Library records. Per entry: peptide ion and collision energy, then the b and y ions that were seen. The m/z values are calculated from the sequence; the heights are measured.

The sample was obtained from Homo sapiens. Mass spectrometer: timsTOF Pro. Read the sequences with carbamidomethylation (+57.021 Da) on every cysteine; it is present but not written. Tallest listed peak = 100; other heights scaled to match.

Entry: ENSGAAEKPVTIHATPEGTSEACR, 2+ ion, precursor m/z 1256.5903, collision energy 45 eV
459.183(100) b5
622.261(47) y5
780.331(85) y7
1006.426(96) y9
1178.511(26) y11
1197.611(92) b12
1315.570(21) y12
1428.654(64) y13

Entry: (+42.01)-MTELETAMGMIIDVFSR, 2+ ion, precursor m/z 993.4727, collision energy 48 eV
262.151(38) y2
404.149(36) b3
409.219(44) y3
508.288(87) y4
517.233(51) b4
623.315(60) y5
646.275(14) b5
736.399(100) y6
747.323(65) b6
849.483(29) y7
1037.545(64) y9
1168.585(42) y10
1239.622(25) y11
1469.713(24) y13

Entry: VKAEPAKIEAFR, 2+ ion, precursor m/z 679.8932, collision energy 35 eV
228.171(31) b2
299.208(36) b3
322.187(17) y2
393.224(36) y3
428.250(46) b4
522.267(46) y4
596.340(20) b6
635.351(44) y5
724.435(19) b7
763.446(23) y6
834.483(29) y7
837.519(5) b8
931.536(100) y8
966.562(19) b9
1037.599(7) b10
1060.579(13) y9
1131.616(27) y10

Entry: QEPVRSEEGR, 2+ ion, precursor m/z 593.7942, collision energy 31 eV
232.140(100) y2
361.183(76) y3
490.226(85) y4
577.258(67) y5
610.331(27) b5
826.405(33) b7
929.480(78) y8
955.448(53) b8

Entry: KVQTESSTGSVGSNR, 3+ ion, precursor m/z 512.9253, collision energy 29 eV
266.646(33) y5++
356.229(33) b3
376.194(39) y3
433.215(100) y4
457.277(34) b4
476.228(42) y10++
532.284(27) y5
586.320(27) b5
619.316(92) y6
673.352(40) b6
676.337(44) y7
760.384(25) b7
777.385(15) y8
864.417(18) y9
918.453(15) b9
951.449(45) y10
1005.485(24) b10

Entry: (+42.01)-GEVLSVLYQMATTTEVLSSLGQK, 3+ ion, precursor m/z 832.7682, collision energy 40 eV
275.171(70) y2
445.277(62) y4
528.266(100) b5
532.309(16) y5
619.341(35) y6
732.425(66) y7
733.382(39) y14++
797.411(77) y15++
935.485(80) y17++

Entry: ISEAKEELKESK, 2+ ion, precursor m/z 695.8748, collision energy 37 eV
234.145(100) y2
330.166(71) b3
363.187(59) y3
491.282(63) y4
529.298(76) b5
604.366(71) y5
733.409(15) y6
862.452(87) y7
900.467(18) b8
990.547(15) y8
1157.605(60) b10

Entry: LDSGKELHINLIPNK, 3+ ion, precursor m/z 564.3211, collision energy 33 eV
261.156(32) y2
358.208(100) y3
440.730(36) b8++
471.293(8) y4
497.272(70) b9++
554.293(33) b10++
610.835(36) b11++
630.309(17) b6
659.896(7) y11++
667.377(64) b12++
698.420(46) y6
731.922(19) y13++
743.393(7) b7
811.504(52) y7
880.452(25) b8
948.562(14) y8
993.536(28) b9
1107.579(16) b10
1220.663(7) b11